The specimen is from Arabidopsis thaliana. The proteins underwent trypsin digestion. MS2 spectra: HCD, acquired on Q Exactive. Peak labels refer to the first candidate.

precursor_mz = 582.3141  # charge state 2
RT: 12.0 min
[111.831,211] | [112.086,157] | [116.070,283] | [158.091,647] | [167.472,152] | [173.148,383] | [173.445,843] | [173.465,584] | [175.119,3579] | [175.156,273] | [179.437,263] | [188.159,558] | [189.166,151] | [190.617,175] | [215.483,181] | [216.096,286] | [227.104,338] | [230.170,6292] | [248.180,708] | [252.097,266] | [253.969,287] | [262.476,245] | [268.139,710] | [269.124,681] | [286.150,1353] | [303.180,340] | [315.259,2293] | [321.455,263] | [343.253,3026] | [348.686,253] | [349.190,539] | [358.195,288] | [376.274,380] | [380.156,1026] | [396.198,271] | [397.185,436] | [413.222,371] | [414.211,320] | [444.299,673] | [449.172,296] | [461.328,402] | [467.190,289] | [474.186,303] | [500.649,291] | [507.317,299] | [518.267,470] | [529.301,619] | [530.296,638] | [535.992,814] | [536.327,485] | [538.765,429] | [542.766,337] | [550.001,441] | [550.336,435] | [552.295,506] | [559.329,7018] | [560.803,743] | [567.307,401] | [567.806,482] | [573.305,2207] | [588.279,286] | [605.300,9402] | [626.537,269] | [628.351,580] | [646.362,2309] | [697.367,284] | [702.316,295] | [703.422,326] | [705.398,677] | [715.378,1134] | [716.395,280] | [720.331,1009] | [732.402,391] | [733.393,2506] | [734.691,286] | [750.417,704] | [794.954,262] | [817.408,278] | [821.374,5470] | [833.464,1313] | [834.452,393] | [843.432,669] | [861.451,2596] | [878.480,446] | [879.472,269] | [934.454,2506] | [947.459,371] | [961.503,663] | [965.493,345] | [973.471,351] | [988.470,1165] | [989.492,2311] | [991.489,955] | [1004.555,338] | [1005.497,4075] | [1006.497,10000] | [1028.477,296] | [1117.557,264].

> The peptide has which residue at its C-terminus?
Residue: arginine (R).

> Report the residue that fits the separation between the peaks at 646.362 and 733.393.
The distance between the peaks is 87.031, which fits the residue mass of serine (S), 87.032.

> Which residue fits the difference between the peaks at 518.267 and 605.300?
The difference is 87.033, which corresponds to serine (S), residue mass 87.032.

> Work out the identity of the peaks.
112.086 (immonium R-NH3), 158.091 (y1-NH3), 175.119 (y1), 216.096 (int. SQ), 230.170 (intact tag), 286.150 (y2-NH3), 303.180 (y2), 315.259 (a1), 343.253 (b1), 413.222 (y3-H2O), 414.211 (y3-NH3), 444.299 (b2), 518.267 (y4), 559.329 (b3), 573.305 (precursor-H2O++), 588.279 (y5-NH3), 605.300 (y5), 628.351 (b4-H2O), 646.362 (b4), 702.316 (y6-H2O), 705.398 (a5), 715.378 (b5-H2O), 720.331 (y6), 733.393 (b5), 821.374 (y7), 861.451 (b6)

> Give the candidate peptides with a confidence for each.
(+229.16)-ITDSSQQR
Est. probability: 0.99
Lower-ranked matches: nothing close

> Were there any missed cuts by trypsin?
No site was missed.